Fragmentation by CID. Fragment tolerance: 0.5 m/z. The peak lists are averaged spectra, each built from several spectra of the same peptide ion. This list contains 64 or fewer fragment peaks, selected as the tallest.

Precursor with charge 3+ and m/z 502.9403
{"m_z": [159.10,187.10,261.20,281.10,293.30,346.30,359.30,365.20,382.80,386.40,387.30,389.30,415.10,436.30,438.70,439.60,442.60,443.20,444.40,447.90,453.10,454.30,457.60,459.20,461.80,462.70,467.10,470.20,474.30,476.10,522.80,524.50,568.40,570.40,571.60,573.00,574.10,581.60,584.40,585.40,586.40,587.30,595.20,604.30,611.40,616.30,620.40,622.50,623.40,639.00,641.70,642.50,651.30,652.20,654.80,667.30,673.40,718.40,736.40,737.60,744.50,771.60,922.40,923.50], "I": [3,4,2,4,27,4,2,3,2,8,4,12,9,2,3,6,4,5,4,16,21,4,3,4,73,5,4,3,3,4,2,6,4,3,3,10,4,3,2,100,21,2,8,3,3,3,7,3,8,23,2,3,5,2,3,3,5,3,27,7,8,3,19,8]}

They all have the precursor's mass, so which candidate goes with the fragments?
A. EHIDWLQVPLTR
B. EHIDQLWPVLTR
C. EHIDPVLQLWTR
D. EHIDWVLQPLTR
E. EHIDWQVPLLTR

EHIDQLWPVLTR, option B.

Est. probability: 0.99
Peaks accounted for:
389.30: y3
585.40: y5
293.30: y5^2+
771.60: y6
386.40: y6^2+
623.40: b5
736.40: b6
922.40: b7
461.80: b7^2+
568.40: y5-17
718.40: b6-18
453.10: b7-18^2+ or b7-17^2+
159.10: imm(W)
586.40: y5 M+1
737.60: b6 M+1
923.50: b7 M+1